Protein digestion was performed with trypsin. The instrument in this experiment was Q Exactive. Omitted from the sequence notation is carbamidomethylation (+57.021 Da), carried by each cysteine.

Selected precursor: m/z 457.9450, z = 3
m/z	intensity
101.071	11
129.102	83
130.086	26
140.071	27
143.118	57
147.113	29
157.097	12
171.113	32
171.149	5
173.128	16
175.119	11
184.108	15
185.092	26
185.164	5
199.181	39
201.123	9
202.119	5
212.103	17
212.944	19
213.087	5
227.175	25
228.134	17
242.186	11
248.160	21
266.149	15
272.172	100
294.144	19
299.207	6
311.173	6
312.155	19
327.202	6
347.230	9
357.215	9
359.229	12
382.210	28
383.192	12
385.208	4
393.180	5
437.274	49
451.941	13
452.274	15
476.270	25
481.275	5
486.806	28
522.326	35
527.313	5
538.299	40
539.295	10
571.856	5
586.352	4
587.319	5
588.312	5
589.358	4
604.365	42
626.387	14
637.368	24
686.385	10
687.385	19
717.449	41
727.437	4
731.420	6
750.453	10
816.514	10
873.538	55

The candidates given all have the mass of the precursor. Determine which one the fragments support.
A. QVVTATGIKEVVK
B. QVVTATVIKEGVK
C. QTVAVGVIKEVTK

Answer: C (QTVAVGVIKEVTK). Matched b and y ions per candidate: 6 for A, 5 for B and 13 for C.

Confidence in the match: 0.99
Identified fragments: a1 101.071; y1-H2O 129.102; y1-NH3 130.086; int. VA-CO 143.118; y1 147.113; int. VG 157.097; int. VA 171.113; int. TV-CO 173.128; int. TV 201.123; a2 202.119; b2-H2O 212.103; b2-NH3 213.087; int. AVG 228.134; int. IK 242.186; y2 248.160; b3-H2O 311.173; b3-NH3 312.155; int. VAVG 327.202; y3 347.230; int. KEV 357.215; y6^2 359.229; b4-H2O 382.210; b4-NH3 383.192; y8^2 437.274; p-H2O^3 451.941; p-H2O^3 iso1 452.274; y4 476.270; b5-H2O 481.275; y9^2 486.806; y10^2 522.326; b6-H2O 538.299; y11^2 571.856; y5-H2O 586.352; y5 604.365; b7-H2O 637.368; y6 717.449; b8-H2O 750.453; y7 816.514; y8 873.538